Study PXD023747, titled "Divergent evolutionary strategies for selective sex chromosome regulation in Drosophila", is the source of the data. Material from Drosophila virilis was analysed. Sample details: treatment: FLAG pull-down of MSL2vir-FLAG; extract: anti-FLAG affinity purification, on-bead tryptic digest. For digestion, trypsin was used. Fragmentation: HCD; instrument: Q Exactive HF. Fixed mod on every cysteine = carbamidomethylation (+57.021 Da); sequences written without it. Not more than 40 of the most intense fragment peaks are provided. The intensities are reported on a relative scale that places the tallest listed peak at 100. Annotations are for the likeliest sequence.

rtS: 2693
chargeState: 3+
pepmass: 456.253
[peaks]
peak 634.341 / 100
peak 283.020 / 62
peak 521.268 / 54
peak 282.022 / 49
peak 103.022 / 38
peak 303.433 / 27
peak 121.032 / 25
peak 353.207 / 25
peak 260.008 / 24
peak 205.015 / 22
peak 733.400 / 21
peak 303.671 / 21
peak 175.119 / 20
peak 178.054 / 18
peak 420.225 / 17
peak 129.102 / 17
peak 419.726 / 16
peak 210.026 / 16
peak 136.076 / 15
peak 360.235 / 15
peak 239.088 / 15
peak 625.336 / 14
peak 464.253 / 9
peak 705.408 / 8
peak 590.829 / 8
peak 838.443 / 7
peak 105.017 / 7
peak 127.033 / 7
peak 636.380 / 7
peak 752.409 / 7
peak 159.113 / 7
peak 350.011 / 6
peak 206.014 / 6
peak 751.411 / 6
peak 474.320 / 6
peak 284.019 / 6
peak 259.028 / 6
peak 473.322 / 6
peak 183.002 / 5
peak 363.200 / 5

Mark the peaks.
- 175.12: y1 +R
- 363.20: y3 +ST
- 464.25: y4 +T
- 521.27: y5 +G
- 590.83: y10++
- 634.34: b5
- 733.40: b6 +V
- 625.34: y11-H2O++
- 159.11: a2
- 705.41: a6
- 136.08: Imm-Y

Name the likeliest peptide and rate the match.
VSQRYVIGTSTR
P(correct): 99%

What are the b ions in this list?
b5 and b6.